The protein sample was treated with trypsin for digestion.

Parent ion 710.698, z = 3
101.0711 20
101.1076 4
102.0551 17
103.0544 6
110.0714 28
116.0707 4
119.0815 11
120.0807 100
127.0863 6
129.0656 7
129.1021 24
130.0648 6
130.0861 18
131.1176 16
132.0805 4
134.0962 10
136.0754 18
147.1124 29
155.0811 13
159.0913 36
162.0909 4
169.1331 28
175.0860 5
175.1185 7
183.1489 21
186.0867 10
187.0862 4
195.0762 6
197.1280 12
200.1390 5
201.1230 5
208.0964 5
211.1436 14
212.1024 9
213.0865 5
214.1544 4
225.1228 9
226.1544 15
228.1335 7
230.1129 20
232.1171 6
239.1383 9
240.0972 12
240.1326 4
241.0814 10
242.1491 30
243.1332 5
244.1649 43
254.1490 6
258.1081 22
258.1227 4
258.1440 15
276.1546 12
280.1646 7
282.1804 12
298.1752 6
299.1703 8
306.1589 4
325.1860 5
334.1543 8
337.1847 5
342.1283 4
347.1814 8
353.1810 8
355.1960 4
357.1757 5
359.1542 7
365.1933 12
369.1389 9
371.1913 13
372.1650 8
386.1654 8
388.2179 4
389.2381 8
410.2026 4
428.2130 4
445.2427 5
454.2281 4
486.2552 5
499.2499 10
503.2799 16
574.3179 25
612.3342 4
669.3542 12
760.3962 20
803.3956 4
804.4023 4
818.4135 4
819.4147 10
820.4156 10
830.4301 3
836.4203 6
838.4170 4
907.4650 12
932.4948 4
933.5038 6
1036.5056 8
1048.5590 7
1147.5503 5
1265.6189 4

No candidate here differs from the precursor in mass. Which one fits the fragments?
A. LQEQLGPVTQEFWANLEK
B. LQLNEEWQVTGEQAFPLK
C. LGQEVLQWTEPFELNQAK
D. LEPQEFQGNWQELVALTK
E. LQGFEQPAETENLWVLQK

(A)
Matching the b and y ions to the spectrum gives 14 for A, 3 for B, 3 for C, 2 for D and 4 for E.

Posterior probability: 0.99
Interpreted peaks:
101.07 imm Q
101.11 imm K
102.06 imm E
120.08 imm F
129.10 y1-H2O
130.09 y1-NH3
147.11 y1
159.09 imm W
214.15 a2
225.12 b2-NH3
242.15 b2
254.15 GPV internal
258.14 y2-H2O
276.15 y2
280.16 PVT-H2O internal
298.18 PVT internal
299.17 QLG internal
353.18 b3-H2O
355.20 GPVT internal
357.18 NLE internal
359.15 TQE internal
371.19 b3
372.17 WAN internal
386.17 QEQ internal
389.24 y3
428.21 EQLG internal
486.26 y4-NH3
499.25 b4
503.28 y4
574.32 y5
612.33 b5
669.35 b6
760.40 y6
907.47 y7
1036.51 y8
1265.62 y10